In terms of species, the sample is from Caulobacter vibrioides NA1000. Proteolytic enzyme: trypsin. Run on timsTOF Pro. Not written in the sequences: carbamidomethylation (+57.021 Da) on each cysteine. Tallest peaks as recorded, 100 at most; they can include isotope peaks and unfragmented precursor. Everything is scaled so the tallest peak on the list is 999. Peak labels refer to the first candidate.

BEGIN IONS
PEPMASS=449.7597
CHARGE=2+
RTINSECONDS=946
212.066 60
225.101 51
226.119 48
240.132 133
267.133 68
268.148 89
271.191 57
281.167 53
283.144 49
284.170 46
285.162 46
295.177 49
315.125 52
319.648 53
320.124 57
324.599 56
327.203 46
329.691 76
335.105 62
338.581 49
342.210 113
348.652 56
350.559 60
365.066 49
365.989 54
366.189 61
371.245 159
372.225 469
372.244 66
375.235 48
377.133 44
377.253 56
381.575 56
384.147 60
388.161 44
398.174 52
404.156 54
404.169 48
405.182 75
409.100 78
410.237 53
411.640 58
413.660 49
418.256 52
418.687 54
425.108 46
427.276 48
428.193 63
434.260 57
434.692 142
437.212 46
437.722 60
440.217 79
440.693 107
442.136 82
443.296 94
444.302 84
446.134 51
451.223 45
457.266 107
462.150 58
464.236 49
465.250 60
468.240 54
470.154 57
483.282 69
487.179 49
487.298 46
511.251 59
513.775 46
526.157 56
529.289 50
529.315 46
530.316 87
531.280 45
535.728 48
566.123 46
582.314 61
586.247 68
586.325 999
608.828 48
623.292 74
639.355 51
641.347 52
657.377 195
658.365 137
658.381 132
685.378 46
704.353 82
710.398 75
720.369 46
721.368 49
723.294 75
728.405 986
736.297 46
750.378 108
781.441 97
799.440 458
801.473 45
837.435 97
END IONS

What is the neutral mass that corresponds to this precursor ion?
897.505 Da, which is the difference m/z − 1.00728 multiplied by 2.

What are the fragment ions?
* 371.245 = y3
* 529.315 = y5
* 586.325 = y6
* 657.377 = y7
* 728.405 = y8
* 799.440 = y9
* 285.162 = y6-NH3++
* 639.355 = y7-H2O
* 710.398 = y8-H2O
* 781.441 = y9-H2O
* 295.177 = b4-H2O
* 658.381 = y7 iso1

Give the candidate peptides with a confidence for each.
{"VAAAGGTPVR": "almost certain, 99%"}

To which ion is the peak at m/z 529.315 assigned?
Ion: y5. m/z: 529.315. Corresponds to the last 5 residues (GTPVR), charge 1+.

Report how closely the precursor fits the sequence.
m/z (calc) = 449.7589; error = +1.8 ppm.